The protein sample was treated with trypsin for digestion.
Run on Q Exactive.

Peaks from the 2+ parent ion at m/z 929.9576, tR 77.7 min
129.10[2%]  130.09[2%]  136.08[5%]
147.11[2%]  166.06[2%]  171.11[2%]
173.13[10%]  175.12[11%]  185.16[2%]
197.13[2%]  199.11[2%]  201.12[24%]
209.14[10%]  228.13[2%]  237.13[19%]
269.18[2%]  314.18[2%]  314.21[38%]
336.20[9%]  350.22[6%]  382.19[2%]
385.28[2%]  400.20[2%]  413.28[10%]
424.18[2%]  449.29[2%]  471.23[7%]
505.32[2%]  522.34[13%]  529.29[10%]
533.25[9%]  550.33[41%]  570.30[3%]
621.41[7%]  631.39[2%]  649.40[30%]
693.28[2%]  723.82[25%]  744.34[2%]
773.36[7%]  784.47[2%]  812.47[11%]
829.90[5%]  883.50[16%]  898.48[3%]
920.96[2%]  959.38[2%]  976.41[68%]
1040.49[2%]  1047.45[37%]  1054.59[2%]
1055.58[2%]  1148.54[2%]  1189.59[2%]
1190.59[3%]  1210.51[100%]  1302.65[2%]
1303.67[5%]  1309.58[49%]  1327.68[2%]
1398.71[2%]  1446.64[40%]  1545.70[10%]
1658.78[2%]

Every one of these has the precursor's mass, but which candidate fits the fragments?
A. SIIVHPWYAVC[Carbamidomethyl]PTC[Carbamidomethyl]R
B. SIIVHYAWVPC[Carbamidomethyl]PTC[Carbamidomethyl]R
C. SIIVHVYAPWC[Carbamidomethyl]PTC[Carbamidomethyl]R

Final answer: C, SIIVHVYAPWC[Carbamidomethyl]PTC[Carbamidomethyl]R.

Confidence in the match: almost certain, 99%
Fragment assignments:
| m/z | ion |
|---|---|
| 136.08 | immonium Y |
| 171.11 | PT-CO internal |
| 173.13 | a2 |
| 175.12 | y1 |
| 199.11 | PT internal |
| 201.12 | b2 |
| 209.14 | VH-CO internal |
| 237.13 | VH internal |
| 314.21 | b3 |
| 336.20 | VHV internal |
| 350.22 | IVH internal |
| 385.28 | a4 |
| 400.20 | HVY internal |
| 413.28 | b4 |
| 449.29 | IVHV internal |
| 471.23 | HVYA internal |
| 522.34 | a5 |
| 533.25 | y4 |
| 550.33 | b5 |
| 621.41 | a6 |
| 631.39 | b6-H2O |
| 649.40 | b6 |
| 693.28 | y5 |
| 723.82 | y11++ |
| 773.36 | y12++ |
| 784.47 | a7 |
| 812.47 | b7 |
| 829.90 | y13++ |
| 883.50 | b8 |
| 920.96 | p-H2O++ |
| 959.38 | y7-NH3 |
| 976.41 | y7 |
| 1047.45 | y8 |
| 1210.51 | y9 |
| 1309.58 | y10 |
| 1446.64 | y11 |
| 1545.70 | y12 |
| 1658.78 | y13 |